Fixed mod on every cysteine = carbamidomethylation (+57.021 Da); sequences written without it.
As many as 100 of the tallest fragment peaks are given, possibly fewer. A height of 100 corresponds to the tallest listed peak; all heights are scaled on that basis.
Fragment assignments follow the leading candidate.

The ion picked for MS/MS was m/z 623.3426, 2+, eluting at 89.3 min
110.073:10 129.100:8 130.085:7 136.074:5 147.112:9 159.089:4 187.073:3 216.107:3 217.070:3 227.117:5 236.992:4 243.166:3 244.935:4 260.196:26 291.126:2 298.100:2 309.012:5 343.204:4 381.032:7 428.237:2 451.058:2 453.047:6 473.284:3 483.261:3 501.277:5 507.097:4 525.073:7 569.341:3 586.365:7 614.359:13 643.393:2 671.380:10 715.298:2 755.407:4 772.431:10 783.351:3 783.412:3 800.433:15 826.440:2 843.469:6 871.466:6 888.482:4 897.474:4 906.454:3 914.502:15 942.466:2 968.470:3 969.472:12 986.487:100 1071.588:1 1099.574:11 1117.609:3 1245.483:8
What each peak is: {"147.112": "y1 +K", "260.196": "y2 +L", "343.204": "b3 +RSV", "501.277": "b5 +GT", "614.359": "b6 +L", "671.380": "b7 +G", "800.433": "b8 +E", "871.466": "b9 +A", "986.487": "b10 +D", "1099.574": "b11 +L", "129.100": "y1-H2O", "130.085": "y1-NH3", "243.166": "y2-NH3", "227.117": "b2-NH3", "483.261": "b5-H2O", "968.470": "b10-H2O", "969.472": "b10-NH3", "473.284": "a5", "586.365": "a6", "772.431": "a8", "843.469": "a9"}
Putative peptide: RSVGTLGEADLK 0.99
Precursor mass error: -1.5 ppm | Backbone bonds with an ion: 8 of 11 | Measured neutral mass: 1244.671 Da

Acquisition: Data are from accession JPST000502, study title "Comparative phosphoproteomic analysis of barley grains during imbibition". Experimental condition: organism: Hordeum vulgare; strain: Golden Promise; material: embryo; extract: phosphopeptide enrichment (HAMMOC, titania). Proteolysis: trypsin. For these measurements the instrument was TripleTOF 5600.